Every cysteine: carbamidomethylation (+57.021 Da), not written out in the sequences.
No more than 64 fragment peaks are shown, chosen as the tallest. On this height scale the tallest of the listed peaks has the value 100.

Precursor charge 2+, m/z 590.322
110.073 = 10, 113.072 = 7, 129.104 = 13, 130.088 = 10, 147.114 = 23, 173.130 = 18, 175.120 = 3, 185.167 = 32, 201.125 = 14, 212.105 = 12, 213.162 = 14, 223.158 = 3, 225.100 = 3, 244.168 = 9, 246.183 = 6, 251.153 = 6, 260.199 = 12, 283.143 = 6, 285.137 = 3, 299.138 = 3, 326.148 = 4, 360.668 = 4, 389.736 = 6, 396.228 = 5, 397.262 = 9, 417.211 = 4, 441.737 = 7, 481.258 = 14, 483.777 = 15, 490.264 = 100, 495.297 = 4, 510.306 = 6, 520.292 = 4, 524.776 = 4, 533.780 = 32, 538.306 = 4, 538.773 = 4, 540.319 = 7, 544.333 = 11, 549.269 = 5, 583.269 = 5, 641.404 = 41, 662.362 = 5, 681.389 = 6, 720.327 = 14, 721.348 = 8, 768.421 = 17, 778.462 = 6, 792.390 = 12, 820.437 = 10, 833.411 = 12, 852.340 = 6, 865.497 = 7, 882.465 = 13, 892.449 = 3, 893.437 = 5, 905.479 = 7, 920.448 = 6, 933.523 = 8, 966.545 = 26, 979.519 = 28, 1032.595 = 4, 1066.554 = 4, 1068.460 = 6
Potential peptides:
1. ISPNSHFHIK (0.99)
Modifications: none
Monoisotopic mass: 1178.6196 Da
From protein: Protocadherin beta-11 (PCDHB11, Q9Y5F2)
Taxon: Homo sapiens
Neutral mass: 1178.629 Da
Order not shown by the fragments: none
Peaks accounted for:
147.114: y1
260.199: y2
397.262: y3
544.333: y4
681.389: y5
768.421: y6
882.465: y7
441.737: y7++
979.519: y8
490.264: y8++
1066.554: y9
533.780: y9++
201.125: b2
920.448: b8
129.104: y1-H2O
130.088: y1-NH3
481.258: y8-H2O++
524.776: y9-H2O++
173.130: a2
892.449: a8
212.105: int. PN
223.158: int. HI-CO
225.100: int. SH
251.153: int. HI
285.137: int. HF
299.138: int. SPN
583.269: int. PNSHF
720.327: int. PNSHFH
110.073: imm H

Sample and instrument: Organism(s): Homo sapiens. Fragmented using HCD.